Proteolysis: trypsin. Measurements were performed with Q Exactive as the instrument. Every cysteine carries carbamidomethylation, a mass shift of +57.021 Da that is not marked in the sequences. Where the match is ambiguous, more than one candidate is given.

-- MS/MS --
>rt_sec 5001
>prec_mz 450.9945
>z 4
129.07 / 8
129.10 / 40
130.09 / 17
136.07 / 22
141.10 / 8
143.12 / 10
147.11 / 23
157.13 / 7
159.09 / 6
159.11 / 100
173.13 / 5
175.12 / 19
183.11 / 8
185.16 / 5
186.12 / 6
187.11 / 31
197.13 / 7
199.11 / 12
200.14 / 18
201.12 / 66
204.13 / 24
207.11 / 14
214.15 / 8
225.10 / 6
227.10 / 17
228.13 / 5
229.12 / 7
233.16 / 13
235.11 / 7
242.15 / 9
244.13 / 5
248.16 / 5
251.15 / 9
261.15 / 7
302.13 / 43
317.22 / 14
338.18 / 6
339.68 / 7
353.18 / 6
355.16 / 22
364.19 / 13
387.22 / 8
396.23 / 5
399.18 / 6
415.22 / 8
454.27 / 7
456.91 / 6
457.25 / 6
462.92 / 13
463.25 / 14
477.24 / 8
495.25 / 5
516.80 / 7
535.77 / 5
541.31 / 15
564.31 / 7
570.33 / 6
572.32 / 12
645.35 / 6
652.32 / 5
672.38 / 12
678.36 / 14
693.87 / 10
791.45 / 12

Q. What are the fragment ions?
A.
* 129.10 = y(1)-H2O
* 130.09 = y(1)-NH3
* 147.11 = y(1)
* 159.11 = y(3) 2+
* 186.12 = y(2)-H2O
* 187.11 = b(2)
* 199.11 = int. PE-CO
* 201.12 = int. DI-CO
* 204.13 = y(2)
* 214.15 = int. QI-CO
* 225.10 = int. HS
* 227.10 = int. PE
* 229.12 = int. DI
* 242.15 = int. QI
* 251.15 = int. LH
* 302.13 = b(3)
* 317.22 = y(3)
* 338.18 = int. LHS
* 339.68 = y(6) 2+
* 355.16 = int. PEQ
* 387.22 = y(7)-H2O 2+
* 396.23 = y(7) 2+
* 415.22 = b(4)
* 454.27 = y(4)
* 462.92 = y(12) 3+
* 463.25 = y(12) 3+ 13C
* 516.80 = y(9) 2+
* 541.31 = y(5)
* 572.32 = y(10)-NH3 2+
* 645.35 = y(11) 2+
* 678.36 = y(6)
* 693.87 = y(12) 2+
* 791.45 = y(7)

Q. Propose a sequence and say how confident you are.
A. SVDIPEQIQLHSHLGK (0.99)

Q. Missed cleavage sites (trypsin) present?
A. Zero missed sites.

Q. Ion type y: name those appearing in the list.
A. y1, y2, y3, y4, y5, y6, y7, y9, y11 and y12.